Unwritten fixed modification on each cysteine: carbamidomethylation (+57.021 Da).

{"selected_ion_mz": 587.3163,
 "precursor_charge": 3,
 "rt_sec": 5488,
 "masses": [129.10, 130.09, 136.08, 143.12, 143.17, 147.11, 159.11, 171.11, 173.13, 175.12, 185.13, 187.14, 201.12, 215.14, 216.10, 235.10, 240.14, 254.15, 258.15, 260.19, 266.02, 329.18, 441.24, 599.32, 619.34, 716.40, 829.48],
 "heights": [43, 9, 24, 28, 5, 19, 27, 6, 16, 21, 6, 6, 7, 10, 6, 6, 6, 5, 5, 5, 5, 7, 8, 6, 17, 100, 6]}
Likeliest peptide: ISGAVGNFANIPPFVEK
Assignment confidence: 99%
Precursor mass error: -1.9 ppm
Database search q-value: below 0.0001
Protein match: Adenylosuccinate lyase (purB, P72478)
Residues: 180-196
Annotated peaks:
y1 147.11
y5 619.34
y6 716.40
y7 829.48
b2 201.12
b3 258.15
b4 329.18
b7 599.32
y1-18 129.10
y1-17 130.09
b3-18 240.14
a2 173.13
internal AV-28 143.12
internal AV 171.11
internal SGA 216.10

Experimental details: Organism: Streptococcus mutans serotype C. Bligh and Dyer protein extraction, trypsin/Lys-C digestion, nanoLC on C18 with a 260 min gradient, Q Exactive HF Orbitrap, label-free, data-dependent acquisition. Sample conditions: material: cytoplasmic membrane; medium: Terleckyj defined medium; genotype: srtA deletion. Peptides were generated by digestion with trypsin. The measurements were made on Q Exactive HF.